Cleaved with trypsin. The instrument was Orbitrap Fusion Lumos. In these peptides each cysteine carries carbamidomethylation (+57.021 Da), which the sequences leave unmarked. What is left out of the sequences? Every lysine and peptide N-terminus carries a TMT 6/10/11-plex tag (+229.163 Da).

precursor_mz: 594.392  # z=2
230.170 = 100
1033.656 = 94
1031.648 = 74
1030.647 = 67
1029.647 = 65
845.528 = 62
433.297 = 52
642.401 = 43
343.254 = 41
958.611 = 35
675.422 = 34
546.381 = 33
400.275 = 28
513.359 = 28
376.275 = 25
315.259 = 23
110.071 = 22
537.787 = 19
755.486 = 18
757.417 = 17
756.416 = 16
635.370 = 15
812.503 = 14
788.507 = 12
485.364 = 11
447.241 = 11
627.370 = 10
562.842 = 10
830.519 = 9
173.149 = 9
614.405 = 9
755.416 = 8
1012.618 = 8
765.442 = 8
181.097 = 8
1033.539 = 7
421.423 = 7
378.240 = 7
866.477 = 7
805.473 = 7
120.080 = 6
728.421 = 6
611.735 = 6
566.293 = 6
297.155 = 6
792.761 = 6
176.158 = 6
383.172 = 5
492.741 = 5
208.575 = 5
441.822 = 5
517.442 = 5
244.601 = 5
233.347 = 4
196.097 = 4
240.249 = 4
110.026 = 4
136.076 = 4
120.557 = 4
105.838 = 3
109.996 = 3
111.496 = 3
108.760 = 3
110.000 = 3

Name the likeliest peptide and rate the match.
LGLELGK
Reliability: 99%

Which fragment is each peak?
| m/z | ion |
|---|---|
| 230.170 | whole tag |
| 845.528 | y6+ |
| 433.297 | y2+ |
| 642.401 | b4+ |
| 343.254 | b1+ |
| 675.422 | y4+ |
| 546.381 | y3+ |
| 400.275 | b2+ |
| 513.359 | b3+ |
| 376.275 | y1+ |
| 315.259 | a1+ |
| 755.486 | b5+ |
| 812.503 | b6+ |
| 788.507 | y5+ |
| 485.364 | a3+ |
| 614.405 | a4+ |